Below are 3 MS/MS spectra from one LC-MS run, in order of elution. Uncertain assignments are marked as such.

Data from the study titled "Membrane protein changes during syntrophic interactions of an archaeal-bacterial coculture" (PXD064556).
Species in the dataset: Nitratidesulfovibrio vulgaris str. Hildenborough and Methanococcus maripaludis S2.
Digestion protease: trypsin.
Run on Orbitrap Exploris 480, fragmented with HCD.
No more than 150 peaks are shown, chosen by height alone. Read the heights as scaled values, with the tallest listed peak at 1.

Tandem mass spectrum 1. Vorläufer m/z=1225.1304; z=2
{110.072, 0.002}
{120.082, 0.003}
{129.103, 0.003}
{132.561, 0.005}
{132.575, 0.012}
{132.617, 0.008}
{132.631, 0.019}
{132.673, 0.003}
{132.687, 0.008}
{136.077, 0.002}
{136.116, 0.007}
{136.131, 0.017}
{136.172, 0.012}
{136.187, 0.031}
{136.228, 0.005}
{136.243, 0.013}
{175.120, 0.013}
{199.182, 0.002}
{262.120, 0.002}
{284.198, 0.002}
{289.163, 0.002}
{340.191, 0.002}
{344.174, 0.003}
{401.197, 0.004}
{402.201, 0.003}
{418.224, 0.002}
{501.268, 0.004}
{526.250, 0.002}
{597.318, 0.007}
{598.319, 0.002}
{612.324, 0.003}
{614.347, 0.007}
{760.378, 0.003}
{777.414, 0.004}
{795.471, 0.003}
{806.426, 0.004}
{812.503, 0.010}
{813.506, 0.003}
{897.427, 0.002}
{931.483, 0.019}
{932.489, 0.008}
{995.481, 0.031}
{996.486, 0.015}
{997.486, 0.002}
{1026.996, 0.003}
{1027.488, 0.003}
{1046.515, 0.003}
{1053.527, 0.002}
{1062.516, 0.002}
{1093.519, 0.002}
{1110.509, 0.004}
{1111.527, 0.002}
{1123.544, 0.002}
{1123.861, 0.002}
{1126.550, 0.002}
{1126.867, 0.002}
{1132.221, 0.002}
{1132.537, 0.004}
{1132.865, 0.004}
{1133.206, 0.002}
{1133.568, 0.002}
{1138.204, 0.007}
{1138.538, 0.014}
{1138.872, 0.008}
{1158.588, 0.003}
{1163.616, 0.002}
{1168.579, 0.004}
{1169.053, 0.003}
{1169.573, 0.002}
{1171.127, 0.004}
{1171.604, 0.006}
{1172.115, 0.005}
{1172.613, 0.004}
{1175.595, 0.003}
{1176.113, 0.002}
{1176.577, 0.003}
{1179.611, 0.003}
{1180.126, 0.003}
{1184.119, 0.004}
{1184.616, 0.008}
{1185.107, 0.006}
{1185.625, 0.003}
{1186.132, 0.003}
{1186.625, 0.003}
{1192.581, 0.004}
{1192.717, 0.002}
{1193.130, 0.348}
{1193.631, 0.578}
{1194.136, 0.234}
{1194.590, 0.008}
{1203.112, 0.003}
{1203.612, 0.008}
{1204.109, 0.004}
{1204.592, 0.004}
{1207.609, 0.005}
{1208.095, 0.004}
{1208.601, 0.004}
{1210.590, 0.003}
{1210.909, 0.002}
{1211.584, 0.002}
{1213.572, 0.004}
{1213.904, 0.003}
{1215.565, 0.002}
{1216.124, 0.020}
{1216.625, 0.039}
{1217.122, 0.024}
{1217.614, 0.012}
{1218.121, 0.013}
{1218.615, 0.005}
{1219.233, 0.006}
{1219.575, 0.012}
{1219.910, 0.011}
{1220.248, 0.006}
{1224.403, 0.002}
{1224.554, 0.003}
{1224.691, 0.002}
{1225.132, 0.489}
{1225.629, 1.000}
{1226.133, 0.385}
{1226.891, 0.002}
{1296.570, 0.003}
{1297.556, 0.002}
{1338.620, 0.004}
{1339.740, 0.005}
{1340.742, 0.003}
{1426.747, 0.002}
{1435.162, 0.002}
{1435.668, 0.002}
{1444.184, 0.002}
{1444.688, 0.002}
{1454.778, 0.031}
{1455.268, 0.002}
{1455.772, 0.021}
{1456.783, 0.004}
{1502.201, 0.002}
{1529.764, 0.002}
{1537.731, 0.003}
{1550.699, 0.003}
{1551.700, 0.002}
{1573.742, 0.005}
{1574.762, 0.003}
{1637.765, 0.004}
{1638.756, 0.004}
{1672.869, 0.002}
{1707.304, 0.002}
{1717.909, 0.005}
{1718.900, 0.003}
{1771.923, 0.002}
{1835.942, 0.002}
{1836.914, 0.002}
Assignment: LLGLTGTRPMIGEDAM[+15.9949]YPVGWR - possible, 60% / another sequence or form - possible, 40%
Ions assigned: 136.077 (Y immonium); 175.120 (y1); 199.182 (a2); 284.198 (b3); 344.174 (y2-NH3); 401.197 (y3-NH3); 418.224 (y3); 597.318 (y5-NH3); 598.319 (y5-NH3 isotope); 614.347 (y5); 760.378 (y6-NH3); 777.414 (y6); 795.471 (b8-NH3); 812.503 (b8); 813.506 (b8 isotope); 897.427 (y15 2+); 931.483 (y8-CH4SO); 932.489 (y8-CH4SO isotope); 995.481 (y8); 996.486 (y8 isotope); 997.486 (y8 2nd isotope); 1026.996 (y18 2+); 1027.488 (y18 2+ isotope); 1046.515 (y9-CH4SO); 1110.509 (y9); 1168.579 (y21 2+); 1193.130 (p-CH4SO 2+); 1193.631 (p-CH4SO 2+ isotope); 1194.136 (p-CH4SO 2+ 2nd isotope); 1216.124 (p-H2O 2+); 1216.625 (p-NH3 2+); 1217.122 (p-NH3 2+ isotope); 1217.614 (p-NH3 2+ 2nd isotope); 1218.121 (p-NH3 2+ 3rd isotope); 1225.132 (p 2+); 1225.629 (p 2+ isotope); 1226.133 (p 2+ 2nd isotope); 1296.570 (y11); 1339.740 (b13); 1340.742 (b13 isotope); 1454.778 (b14); 1455.772 (b14 isotope); 1456.783 (b14 2nd isotope); 1637.765 (y14); 1638.756 (y14 isotope); 1771.923 (b17-CH4SO)

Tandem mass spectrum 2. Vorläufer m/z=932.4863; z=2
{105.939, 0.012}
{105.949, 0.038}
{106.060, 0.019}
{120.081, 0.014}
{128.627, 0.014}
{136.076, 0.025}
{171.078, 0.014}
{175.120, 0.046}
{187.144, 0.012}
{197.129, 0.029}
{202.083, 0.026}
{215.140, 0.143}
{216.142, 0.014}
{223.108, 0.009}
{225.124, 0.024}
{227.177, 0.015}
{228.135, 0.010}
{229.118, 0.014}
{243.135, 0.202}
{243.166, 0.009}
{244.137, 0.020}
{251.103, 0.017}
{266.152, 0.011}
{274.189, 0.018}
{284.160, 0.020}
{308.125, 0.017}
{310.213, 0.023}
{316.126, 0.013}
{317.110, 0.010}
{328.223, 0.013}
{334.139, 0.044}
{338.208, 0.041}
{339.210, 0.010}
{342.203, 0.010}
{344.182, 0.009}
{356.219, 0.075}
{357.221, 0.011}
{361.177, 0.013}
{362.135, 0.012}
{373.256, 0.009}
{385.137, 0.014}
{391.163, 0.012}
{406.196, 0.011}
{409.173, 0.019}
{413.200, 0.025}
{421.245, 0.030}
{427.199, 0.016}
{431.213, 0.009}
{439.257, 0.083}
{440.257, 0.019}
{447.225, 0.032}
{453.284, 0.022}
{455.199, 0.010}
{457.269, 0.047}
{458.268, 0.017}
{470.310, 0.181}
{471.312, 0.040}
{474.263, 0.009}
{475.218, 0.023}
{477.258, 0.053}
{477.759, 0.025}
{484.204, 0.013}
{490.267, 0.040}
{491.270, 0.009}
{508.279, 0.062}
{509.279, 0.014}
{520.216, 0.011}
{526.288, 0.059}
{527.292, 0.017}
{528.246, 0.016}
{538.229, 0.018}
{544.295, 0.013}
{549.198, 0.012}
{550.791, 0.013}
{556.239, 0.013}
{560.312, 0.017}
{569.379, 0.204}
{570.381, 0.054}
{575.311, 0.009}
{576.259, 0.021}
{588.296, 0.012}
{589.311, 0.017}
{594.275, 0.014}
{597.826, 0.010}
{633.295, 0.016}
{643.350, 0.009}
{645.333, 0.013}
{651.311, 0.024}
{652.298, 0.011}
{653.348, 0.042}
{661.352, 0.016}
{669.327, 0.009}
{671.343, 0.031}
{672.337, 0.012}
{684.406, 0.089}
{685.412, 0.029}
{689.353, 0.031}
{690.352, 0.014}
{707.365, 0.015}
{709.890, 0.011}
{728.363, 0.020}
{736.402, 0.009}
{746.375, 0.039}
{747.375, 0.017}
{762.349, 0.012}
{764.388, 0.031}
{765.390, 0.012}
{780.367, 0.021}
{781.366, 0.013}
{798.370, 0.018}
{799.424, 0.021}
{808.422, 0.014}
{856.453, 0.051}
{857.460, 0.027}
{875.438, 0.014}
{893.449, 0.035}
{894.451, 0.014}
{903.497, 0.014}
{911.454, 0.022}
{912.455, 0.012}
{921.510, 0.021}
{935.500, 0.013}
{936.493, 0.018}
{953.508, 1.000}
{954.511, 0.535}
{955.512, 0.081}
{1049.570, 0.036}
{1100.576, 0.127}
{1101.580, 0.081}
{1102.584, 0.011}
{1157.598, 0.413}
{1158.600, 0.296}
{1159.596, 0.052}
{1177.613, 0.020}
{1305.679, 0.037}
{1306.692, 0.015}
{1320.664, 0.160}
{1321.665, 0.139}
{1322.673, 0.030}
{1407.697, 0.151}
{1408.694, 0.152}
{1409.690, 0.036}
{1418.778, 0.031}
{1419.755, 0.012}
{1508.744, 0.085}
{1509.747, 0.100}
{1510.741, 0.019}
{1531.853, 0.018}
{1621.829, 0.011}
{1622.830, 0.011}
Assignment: ELLTSYGFPGDDVPVVR - confident, 99%
Mods: none | Formula: C85H130N20O27 | Theoretical neutral mass: 1862.9414 Da | Error: +8.9 ppm
Ions assigned: 120.081 (F immonium); 136.076 (Y immonium); 175.120 (y1); 197.129 (internal-VP); 215.140 (a2); 216.142 (a2 isotope); 223.108 (internal-SY-CO); 225.124 (b2-H2O); 227.177 (internal-LL); 243.135 (b2); 244.137 (b2 isotope); 251.103 (internal-SY); 274.189 (y2); 308.125 (internal-SYG); 328.223 (a3); 338.208 (b3-H2O); 339.210 (b3-H2O isotope); 356.219 (b3); 357.221 (b3 isotope); 373.256 (y3); 385.137 (internal-PGDD); 409.173 (internal-TSYG); 439.257 (b4-H2O); 440.257 (b4-H2O isotope); 453.284 (y4-NH3); 457.269 (b4); 458.268 (b4 isotope); 470.310 (y4); 471.312 (y4 isotope); 477.258 (y9 2+); 477.759 (y9 2+ isotope); 484.204 (internal-PGDDV); 526.288 (b5-H2O); 527.292 (b5-H2O isotope); 544.295 (b5); 550.791 (y10 2+); 569.379 (y5); 570.381 (y5 isotope); 684.406 (y6); 685.412 (y6 isotope); 689.353 (b6-H2O); 690.352 (b6-H2O isotope); 707.365 (b6); 746.375 (b7-H2O); 747.375 (b7-H2O isotope); 764.388 (b7); 765.390 (b7 isotope); 856.453 (y8); 857.460 (y8 isotope); 893.449 (b8-H2O); 894.451 (b8-H2O isotope); 911.454 (b8); 912.455 (b8 isotope); 935.500 (y9-H2O); 953.508 (y9); 954.511 (y9 isotope); 955.512 (y9 2nd isotope); 1100.576 (y10); 1101.580 (y10 isotope); 1102.584 (y10 2nd isotope); 1157.598 (y11); 1158.600 (y11 isotope); 1159.596 (y11 2nd isotope); 1320.664 (y12); 1321.665 (y12 isotope); 1322.673 (y12 2nd isotope); 1407.697 (y13); 1408.694 (y13 isotope); 1409.690 (y13 2nd isotope); 1508.744 (y14); 1509.747 (y14 isotope); 1510.741 (y14 2nd isotope); 1621.829 (y15); 1622.830 (y15 isotope)

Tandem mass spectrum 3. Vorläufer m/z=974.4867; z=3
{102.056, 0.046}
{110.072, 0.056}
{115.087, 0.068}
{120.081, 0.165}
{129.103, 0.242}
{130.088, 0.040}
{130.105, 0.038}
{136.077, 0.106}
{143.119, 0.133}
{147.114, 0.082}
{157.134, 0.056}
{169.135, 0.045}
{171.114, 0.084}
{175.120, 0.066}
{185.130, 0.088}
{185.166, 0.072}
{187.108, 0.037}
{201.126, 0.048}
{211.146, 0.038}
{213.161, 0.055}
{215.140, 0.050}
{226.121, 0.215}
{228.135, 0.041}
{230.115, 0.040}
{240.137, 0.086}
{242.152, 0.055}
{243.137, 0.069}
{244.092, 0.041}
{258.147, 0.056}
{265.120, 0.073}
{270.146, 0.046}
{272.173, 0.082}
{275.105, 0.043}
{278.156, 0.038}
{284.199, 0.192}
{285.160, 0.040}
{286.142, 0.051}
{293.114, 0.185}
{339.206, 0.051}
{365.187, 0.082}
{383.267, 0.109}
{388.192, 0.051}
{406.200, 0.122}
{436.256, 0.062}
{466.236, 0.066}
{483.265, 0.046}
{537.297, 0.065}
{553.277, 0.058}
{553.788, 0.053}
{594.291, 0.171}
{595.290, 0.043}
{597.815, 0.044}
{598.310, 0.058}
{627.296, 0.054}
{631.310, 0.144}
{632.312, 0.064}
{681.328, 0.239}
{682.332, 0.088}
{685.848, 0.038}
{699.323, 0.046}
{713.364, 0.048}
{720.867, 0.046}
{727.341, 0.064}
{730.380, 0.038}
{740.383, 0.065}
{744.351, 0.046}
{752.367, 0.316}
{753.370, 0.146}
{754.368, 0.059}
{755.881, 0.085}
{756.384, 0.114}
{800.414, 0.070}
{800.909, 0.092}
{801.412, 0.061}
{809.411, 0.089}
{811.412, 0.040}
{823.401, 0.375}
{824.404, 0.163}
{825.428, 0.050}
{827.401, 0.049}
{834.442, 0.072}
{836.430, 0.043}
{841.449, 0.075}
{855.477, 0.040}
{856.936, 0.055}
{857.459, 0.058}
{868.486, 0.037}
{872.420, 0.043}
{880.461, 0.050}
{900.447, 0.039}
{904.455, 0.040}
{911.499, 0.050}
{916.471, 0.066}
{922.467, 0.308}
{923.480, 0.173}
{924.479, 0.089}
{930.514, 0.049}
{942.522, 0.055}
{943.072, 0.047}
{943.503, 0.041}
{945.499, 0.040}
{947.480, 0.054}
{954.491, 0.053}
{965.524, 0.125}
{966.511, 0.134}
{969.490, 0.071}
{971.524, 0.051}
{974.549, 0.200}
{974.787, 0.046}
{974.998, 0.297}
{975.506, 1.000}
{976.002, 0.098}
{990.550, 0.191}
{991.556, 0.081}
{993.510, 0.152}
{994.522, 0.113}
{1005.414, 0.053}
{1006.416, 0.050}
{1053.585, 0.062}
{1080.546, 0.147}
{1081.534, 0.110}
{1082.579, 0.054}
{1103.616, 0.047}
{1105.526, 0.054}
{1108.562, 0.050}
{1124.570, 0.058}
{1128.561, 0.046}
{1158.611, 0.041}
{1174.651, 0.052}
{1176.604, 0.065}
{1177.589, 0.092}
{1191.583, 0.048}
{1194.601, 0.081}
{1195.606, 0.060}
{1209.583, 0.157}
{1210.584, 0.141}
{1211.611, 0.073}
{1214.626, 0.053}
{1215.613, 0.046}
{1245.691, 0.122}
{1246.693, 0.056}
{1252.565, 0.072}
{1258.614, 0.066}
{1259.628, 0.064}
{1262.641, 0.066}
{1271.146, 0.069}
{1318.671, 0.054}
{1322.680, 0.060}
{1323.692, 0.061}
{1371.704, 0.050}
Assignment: EYLPQPLTGEELSAAIESAVAASGATSMK - probable, 90%
Mods: none | Formula: C126H205N31O46S | Theoretical neutral mass: 2920.4376 Da | Error: +0.2 ppm
Ions assigned: 102.056 (a1); 129.103 (y1-H2O); 130.088 (y1-NH3); 130.105 (y1-H2O isotope); 136.077 (Y immonium); 147.114 (y1); 230.115 (internal-SAA); 240.137 (internal-SAV-H2O); 242.152 (internal-AVA); 258.147 (internal-SAV); 265.120 (a2); 275.105 (b2-H2O); 278.156 (y2); 293.114 (b2); 339.206 (internal-LPQ); 365.187 (y3); 388.192 (b3-H2O); 406.200 (b3); 436.256 (internal-LPQP); 466.236 (y4); 594.291 (y6); 595.290 (y6 isotope); 631.310 (b5); 632.312 (b5 isotope); 681.328 (y7); 682.332 (y7 isotope); 752.367 (y8); 753.370 (y8 isotope); 754.368 (y8 2nd isotope); 823.401 (y9); 824.404 (y9 isotope); 841.449 (b7); 904.455 (y10-H2O); 922.467 (y10); 993.510 (y11); 994.522 (y11 isotope); 1080.546 (y12); 1128.561 (b10); 1191.583 (y13-H2O); 1209.583 (y13); 1210.584 (y13 isotope); 1322.680 (y14); 1323.692 (y14 isotope)